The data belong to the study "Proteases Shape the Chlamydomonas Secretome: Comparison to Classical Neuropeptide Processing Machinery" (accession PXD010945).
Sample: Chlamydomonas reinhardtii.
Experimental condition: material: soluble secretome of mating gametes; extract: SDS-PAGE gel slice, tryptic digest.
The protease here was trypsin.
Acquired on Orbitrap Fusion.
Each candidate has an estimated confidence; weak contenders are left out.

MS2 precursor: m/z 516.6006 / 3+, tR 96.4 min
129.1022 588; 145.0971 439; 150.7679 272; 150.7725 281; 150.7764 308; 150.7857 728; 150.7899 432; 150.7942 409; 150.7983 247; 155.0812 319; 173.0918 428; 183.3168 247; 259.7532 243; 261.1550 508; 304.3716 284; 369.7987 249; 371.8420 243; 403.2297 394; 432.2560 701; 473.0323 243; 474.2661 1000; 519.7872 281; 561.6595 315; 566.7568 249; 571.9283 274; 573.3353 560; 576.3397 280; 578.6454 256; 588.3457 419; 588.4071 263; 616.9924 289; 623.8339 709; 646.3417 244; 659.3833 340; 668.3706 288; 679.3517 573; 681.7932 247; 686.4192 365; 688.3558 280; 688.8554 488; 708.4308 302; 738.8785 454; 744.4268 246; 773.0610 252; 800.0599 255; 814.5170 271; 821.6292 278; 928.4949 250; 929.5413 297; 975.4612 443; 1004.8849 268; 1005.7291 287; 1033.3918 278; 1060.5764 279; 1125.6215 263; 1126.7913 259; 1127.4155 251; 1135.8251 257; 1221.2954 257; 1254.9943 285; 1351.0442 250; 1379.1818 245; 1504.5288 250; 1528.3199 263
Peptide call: ATEWMDKLVAAAGGK (0.99)
Mods: none | Explained intensity: 36% | Bonds covered: 11 of 14 | Source protein: Uncharacterized protein (CHLRE_05g233050v5, A8JG73) | Species: Chlamydomonas reinhardtii | Observed mass: 1546.780 Da
Marked peaks:
129.1022 588 y1-H2O; 145.0971 439 a2; 150.7679 272 ?; 150.7725 281 ?; 150.7764 308 ?; 150.7857 728 ?; 150.7899 432 ?; 150.7942 409 ?; 150.7983 247 ?; 155.0812 319 b2-H2O; 173.0918 428 b2; 183.3168 247 ?; 259.7532 243 ?; 261.1550 508 y3; 304.3716 284 ?; 369.7987 249 ?; 371.8420 243 ?; 403.2297 394 y5; 432.2560 701 ?; 473.0323 243 ?; 474.2661 1000 y6; 519.7872 281 ?; 561.6595 315 ?; 566.7568 249 ?; 571.9283 274 ?; 573.3353 560 y7; 576.3397 280 ?; 578.6454 256 ?; 588.3457 419 ?; 588.4071 263 ?; 616.9924 289 ?; 623.8339 709 y12^2; 646.3417 244 ?; 659.3833 340 ?; 668.3706 288 ?; 679.3517 573 y13-H2O^2; 681.7932 247 ?; 686.4192 365 y8; 688.3558 280 y13^2; 688.8554 488 ?; 708.4308 302 ?; 738.8785 454 y14^2; 744.4268 246 ?; 773.0610 252 ?; 800.0599 255 ?; 814.5170 271 y9; 821.6292 278 ?; 928.4949 250 ?; 929.5413 297 y10; 975.4612 443 b8; 1004.8849 268 ?; 1005.7291 287 ?; 1033.3918 278 ?; 1060.5764 279 y11; 1125.6215 263 ?; 1126.7913 259 ?; 1127.4155 251 ?; 1135.8251 257 ?; 1221.2954 257 ?; 1254.9943 285 ?; 1351.0442 250 ?; 1379.1818 245 ?; 1504.5288 250 ?; 1528.3199 263 ?